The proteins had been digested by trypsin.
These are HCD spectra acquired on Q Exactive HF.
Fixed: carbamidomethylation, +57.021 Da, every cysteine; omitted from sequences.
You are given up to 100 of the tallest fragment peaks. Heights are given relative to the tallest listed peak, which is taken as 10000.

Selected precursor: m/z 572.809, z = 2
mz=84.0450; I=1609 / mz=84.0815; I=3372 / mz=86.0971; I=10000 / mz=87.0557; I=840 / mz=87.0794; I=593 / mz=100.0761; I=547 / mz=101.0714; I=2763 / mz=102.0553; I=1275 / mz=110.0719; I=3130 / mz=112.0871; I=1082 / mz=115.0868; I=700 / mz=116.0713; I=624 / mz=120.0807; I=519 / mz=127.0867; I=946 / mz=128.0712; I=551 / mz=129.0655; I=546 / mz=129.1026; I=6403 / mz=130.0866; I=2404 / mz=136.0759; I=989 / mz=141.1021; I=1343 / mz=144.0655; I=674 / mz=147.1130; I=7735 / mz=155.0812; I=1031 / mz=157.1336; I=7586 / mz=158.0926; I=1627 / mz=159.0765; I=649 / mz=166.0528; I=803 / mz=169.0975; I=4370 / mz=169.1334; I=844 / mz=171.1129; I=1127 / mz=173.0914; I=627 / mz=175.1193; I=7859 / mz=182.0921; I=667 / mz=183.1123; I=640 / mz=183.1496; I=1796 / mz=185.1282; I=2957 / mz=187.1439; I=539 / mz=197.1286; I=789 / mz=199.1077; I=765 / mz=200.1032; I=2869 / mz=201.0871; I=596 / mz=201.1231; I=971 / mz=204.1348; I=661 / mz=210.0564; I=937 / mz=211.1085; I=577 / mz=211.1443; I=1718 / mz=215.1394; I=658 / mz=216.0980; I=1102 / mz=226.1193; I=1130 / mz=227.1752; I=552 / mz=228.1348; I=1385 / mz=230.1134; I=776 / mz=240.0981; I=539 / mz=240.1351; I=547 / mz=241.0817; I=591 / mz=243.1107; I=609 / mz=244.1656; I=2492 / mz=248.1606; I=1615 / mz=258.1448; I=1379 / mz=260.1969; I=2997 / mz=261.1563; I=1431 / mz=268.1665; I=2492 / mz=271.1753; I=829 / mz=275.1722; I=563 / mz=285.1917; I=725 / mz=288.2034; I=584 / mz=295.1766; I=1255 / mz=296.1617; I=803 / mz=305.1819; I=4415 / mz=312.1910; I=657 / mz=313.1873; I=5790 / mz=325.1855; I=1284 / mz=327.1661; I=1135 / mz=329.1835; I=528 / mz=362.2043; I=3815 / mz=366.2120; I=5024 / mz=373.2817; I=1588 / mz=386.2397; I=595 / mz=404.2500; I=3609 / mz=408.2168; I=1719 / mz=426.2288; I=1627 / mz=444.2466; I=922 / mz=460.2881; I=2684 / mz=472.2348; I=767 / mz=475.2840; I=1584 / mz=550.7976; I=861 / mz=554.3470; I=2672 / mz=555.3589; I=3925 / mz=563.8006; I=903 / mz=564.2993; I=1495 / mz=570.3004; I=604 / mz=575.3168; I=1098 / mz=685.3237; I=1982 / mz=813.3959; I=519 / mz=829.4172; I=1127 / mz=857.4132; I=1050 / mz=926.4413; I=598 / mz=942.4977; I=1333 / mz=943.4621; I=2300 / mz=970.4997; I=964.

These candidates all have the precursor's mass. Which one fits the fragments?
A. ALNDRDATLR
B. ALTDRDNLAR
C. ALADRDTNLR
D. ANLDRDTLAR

Choice A (ALNDRDATLR). b and y ions matched: 10 for A, 3 for B, 5 for C and 7 for D.

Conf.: very strong
Assigned peaks:
ion	m/z
y1	175.1193
y2	288.2034
y4	460.2881
y5	575.3168
y6²⁺	366.2120
b2	185.1282
b5	570.3004
b6	685.3237
b8	857.4132
b9	970.4997
y1-NH3	158.0926
y7-NH3	829.4172
y8-NH3	943.4621
y8-NH3²⁺	472.2348
a2	157.1336
a3	271.1753
a9	942.4977
prec-H2O²⁺	563.8006
prec-NH3²⁺	564.2993
immonium L/I	86.0971
immonium N	87.0557
immonium R-NH3	112.0871